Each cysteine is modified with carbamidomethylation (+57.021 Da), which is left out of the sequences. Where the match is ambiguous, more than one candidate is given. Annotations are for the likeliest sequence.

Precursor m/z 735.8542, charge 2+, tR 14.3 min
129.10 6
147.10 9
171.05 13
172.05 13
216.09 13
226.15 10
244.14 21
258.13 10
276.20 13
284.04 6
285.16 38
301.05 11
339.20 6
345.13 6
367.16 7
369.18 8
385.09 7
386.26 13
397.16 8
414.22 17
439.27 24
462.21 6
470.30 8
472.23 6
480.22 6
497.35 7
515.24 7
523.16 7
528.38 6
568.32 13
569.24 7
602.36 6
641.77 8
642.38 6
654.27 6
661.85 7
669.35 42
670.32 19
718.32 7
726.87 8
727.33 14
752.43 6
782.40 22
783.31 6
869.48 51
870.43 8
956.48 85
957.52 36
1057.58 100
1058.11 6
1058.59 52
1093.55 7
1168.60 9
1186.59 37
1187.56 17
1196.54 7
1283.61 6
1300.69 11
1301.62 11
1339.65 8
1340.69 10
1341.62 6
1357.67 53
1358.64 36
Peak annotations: 129.10: y1-H2O, 147.10: y1, 171.05: b2, 258.13: y2-H2O, 276.20: y2, 285.16: b3, 386.26: a4, 397.16: b4-NH3, 414.22: b4, 439.27: y3, 497.35: b5-H2O, 515.24: b5, 568.32: y4, 602.36: b6, 669.35: y5, 670.32: y5 isotope, 726.87: parent-H2O(2+), 782.40: y6, 783.31: y6 isotope, 869.48: y7, 870.43: y7 isotope, 956.48: y8, 957.52: y8 isotope, 1057.58: y9, 1168.60: y10-H2O, 1186.59: y10, 1187.56: y10 isotope, 1283.61: y11-NH3, 1300.69: y11, 1301.62: y11 isotope, 1339.65: y12-H2O, 1340.69: y12-NH3, 1341.62: y12-NH3 isotope, 1357.67: y12, 1358.64: y12 isotope
Top candidate: IGNETSSITEYEK
Confidence: 0.99
PTMs: none | Intensity explained: 73% | Measured neutral mass: 1469.694 Da

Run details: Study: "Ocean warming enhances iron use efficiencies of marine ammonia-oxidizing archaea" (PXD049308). organism=Nitrosopumilus maritimus SCM1. Sample conditions: strain: SCM1; material: whole cells; medium: trace metal clean medium with 1 mM ammonia. The proteins underwent trypsin digestion. Mass spectrometer: Orbitrap Fusion. Fragment masses are of low resolution, good to about 0.5 m/z.